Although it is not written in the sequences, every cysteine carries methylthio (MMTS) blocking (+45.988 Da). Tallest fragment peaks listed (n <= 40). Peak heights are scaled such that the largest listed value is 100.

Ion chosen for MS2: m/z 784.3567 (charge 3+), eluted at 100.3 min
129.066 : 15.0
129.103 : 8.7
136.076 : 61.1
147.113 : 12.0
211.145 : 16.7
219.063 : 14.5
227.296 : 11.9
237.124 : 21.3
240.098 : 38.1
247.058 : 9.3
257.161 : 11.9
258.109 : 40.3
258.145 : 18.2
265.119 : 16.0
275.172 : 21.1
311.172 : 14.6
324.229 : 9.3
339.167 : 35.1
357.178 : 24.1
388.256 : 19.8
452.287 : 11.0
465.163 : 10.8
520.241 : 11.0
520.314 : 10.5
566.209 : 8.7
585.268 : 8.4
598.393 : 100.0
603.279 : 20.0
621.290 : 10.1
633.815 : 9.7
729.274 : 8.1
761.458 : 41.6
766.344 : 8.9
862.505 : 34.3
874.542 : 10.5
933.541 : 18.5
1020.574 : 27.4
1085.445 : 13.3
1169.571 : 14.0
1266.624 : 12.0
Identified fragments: 147.113 y1, 275.172 y2, 388.256 y3, 598.393 y5, 761.458 y6, 862.505 y7, 933.541 y8, 1020.574 y9, 1169.571 y10, 1266.624 y11, 633.815 y11^2+, 258.109 b2, 357.178 b3, 520.241 b4, 621.290 b5, 1085.445 b9, 129.103 y1-H2O, 257.161 y2-H2O, 258.145 y2-NH3, 240.098 b2-H2O, 339.167 b3-H2O, 603.279 b5-H2O, 766.344 b6-H2O, 211.145 PL internal, 219.063 PC-CO internal, 237.124 YT-CO internal, 247.058 PC internal, 265.119 YT internal, 324.229 PLI internal, 452.287 PLIQ internal, 465.163 YADD internal, 136.076 Imm-Y
Shortlist:
1. EQVYTYADDPCSATYPLIQK [firm]
Mods: only the fixed ones
Precursor error: -0.6 ppm
Intensity explained: 89%
Cleavages seen: 14 of 19
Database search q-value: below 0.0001
Neutral mass: 2350.048 Da
Residues whose order the peaks leave open: E1-Q2, Y6-D9, P16-L17

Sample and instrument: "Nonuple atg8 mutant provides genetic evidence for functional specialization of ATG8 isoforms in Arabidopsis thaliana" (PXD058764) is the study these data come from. In terms of species, the sample is from Arabidopsis thaliana. Conditions of this sample: strain: Col-0; material: seedlings, 7-day-old; extract: streptavidin pull-down of biotinylated proteins, on-bead trypsin digest. Proteolytic enzyme: trypsin. Note that the data were acquired on Orbitrap Exploris 480 with HCD fragmentation.